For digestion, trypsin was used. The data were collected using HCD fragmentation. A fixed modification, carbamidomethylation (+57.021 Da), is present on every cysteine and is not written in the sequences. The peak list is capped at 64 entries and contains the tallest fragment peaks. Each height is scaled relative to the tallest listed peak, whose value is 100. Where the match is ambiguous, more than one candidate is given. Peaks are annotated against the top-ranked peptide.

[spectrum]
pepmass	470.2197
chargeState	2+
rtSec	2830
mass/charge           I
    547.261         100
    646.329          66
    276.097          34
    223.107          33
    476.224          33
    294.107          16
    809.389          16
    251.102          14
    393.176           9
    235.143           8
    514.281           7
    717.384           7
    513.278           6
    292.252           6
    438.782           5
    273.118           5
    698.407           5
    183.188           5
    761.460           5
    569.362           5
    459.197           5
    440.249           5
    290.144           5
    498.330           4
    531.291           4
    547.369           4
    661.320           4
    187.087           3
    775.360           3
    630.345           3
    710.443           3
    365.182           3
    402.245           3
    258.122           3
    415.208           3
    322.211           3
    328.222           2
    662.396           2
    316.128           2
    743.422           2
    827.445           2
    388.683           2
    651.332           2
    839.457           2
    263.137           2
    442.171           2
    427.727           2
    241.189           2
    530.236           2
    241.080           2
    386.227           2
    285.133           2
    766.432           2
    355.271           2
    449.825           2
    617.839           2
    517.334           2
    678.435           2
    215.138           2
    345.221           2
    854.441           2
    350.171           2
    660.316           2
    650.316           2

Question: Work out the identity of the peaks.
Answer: 547.261 = y4, 646.329 = y5, 276.097 = b2-H2O, 476.224 = y3, 294.107 = b2, 809.389 = y6, 393.176 = b3, 235.143 = internal-YV-CO, 273.118 = y2-NH3, 459.197 = y3-NH3, 290.144 = y2, 365.182 = a3, 258.122 = internal-AW, 263.137 = internal-YV, 530.236 = y4-NH3

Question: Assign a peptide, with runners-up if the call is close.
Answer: [+43.0058]-SYVAWDR
Certainty: firm